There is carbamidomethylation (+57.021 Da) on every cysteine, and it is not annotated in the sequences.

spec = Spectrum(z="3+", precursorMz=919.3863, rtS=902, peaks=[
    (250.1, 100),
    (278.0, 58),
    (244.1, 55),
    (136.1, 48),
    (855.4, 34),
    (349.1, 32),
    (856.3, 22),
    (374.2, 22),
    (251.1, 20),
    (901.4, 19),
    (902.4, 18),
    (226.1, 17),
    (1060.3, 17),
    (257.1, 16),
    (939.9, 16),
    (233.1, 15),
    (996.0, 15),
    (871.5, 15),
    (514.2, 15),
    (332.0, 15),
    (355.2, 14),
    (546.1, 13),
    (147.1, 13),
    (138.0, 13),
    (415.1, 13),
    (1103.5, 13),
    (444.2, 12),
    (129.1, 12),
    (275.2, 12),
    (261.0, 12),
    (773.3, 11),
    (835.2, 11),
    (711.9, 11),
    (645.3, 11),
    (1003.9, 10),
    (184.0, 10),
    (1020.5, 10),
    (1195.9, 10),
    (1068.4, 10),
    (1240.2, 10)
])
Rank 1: NYASDAQQTTNHMNCNAGGYNAEPK (confidence 90%)
Molecular formula: C111H166N36O43S2
Calculated mass: 2755.1351 Da
Error: +0.7 ppm
Bonds covered: 11 of 24
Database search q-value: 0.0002
Protein: Anastral spindle 2, isoform A (ana2, Q9XZ31)
Protein positions: 116-140
Species: Drosophila melanogaster
Fragment annotation:
y1-H2O: 129.1
imm. Y: 136.1
y1: 147.1
y2-H2O: 226.1
y2: 244.1
a2: 250.1
b2-NH3: 261.0
b2: 278.0
b3-NH3: 332.0
b3: 349.1
y3-H2O: 355.2
y4: 444.2
y8: 835.2
y17(2+): 939.9
y18(2+): 1003.9
y10: 1020.5
y19(2+): 1068.4
y20(2+): 1103.5
y23(2+): 1240.2

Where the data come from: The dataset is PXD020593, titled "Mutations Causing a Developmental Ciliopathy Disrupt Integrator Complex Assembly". Species listed for the study: Drosophila melanogaster and Homo sapiens. The enzyme used for digestion was trypsin. Note that the instrument was Orbitrap Fusion. Fragment m/z values are accurate only to about 0.5.